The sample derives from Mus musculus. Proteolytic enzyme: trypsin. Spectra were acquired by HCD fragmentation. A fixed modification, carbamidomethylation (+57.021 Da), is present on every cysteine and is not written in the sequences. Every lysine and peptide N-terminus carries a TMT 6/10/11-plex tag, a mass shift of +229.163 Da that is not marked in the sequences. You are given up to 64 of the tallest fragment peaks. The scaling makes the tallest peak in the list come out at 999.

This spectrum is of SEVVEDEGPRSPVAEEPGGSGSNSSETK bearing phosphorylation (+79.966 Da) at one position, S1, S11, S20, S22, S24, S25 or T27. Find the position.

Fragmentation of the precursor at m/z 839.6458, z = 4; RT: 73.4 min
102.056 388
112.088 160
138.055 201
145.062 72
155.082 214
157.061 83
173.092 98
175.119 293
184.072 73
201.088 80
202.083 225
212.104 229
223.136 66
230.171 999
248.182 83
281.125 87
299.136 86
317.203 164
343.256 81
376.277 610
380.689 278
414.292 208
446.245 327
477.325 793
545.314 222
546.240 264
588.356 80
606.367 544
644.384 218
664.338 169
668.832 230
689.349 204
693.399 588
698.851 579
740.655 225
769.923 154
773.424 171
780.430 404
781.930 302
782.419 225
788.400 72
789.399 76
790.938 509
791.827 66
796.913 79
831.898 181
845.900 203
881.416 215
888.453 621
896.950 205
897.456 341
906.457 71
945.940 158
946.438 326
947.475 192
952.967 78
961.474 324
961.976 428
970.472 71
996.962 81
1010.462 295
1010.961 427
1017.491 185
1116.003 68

Ion(s) y12++ at 668.832, b14++ at 881.416 and b16++ at 1010.462: match for S11, no match for S20. S11 fits b2 at 446.245, b3 at 545.314 and b6 at 888.453; the alternative, S1, fails to. Looking at y12++ at 668.832, b14++ at 881.416 and b16++ at 1010.462, the match is with S11, not with S22. The site is S11, that is, SEVVEDEGPRS[Phospho]PVAEEPGGSGSNSSETK.

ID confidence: firm
Ions assigned: 376.28 is y1 +K, 477.33 is y2 +T, 606.37 is y3 +E, 693.40 is y4 +S, 780.43 is y5 +S, 668.83 is y12++, 317.20 is b1 +S, 446.25 is b2 +E, 545.31 is b3 +V, 644.38 is b4 +V, 773.42 is b5 +E, 888.45 is b6 +D, 1017.49 is b7 +E, 664.34 is b10++ +GPR, 845.90 is b13++ +S[Phospho]PV, 881.42 is b14++ +A, 945.94 is b15++ +E, 1010.46 is b16++ +E, 1116.00 is b19++ +PGG, 588.36 is y3-H2O, 698.85 is b11-H3PO4++, 796.91 is b13-H3PO4++, 896.95 is b15-H3PO4++, 961.47 is b16-H3PO4++, 145.06 is int(GS), 155.08 is int(GP), 173.09 is int(AE-CO), 184.07 is int(SN-H2O), 201.09 is int(AE), 202.08 is int(SN), 212.10 is int(PGG), 299.14 is int(PGGS), 102.06 is imm E, 112.09 is imm R-NH3, 230.17 is cleaved tag, 897.46 is b15-H3PO4++ 13C, 946.44 is b15++ 13C, 961.98 is b16-H3PO4++ 13C, 1010.96 is b16++ 13C